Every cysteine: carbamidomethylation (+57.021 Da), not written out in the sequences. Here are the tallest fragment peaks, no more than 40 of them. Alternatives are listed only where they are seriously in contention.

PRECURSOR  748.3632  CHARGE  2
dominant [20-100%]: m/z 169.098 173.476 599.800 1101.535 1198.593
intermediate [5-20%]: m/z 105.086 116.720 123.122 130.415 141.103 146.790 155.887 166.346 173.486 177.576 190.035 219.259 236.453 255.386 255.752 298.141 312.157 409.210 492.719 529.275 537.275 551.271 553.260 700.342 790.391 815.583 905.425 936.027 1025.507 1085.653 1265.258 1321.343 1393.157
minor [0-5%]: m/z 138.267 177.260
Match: PAEPPVDFNPEQR
Match confidence: 99%
Modified residues: none | Chemical formula: C66H98N18O22 | Error: +1.0 ppm | Explained intensity: 52% | Backbone bonds with an ion: 6 of 12 | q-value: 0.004 | Protein: DNA 3'-5' helicase (DVU_0453, Q72EW5) | Residues: 479-491 | Organism: Nitratidesulfovibrio vulgaris | Neutral mass: 1494.712 Da
Explained peaks:
141.103,a2
169.098,b2
298.141,b3
312.157,internal PVD
409.210,internal PPVD
529.275,y4
551.271,y9^2
599.800,y10^2
790.391,y6
905.425,y7
1101.535,y9
1198.593,y10

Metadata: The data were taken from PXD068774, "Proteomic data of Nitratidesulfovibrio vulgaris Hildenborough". The sample comes from Nitratidesulfovibrio vulgaris str. Hildenborough. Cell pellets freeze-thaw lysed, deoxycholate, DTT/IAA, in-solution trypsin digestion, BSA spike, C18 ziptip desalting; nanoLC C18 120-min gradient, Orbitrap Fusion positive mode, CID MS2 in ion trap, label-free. Sample details: strain: Hildenborough DSM 644; material: whole cell pellet; treatment: no sulfamethoxazole; dose: 0 µM; medium: hydrogen, acetate, sulfate; time: day 31, late stationary phase; extract: tryptic digest of crude extract. Proteins were cut into peptides with trypsin. Recorded with HCD fragmentation (instrument: Orbitrap Fusion).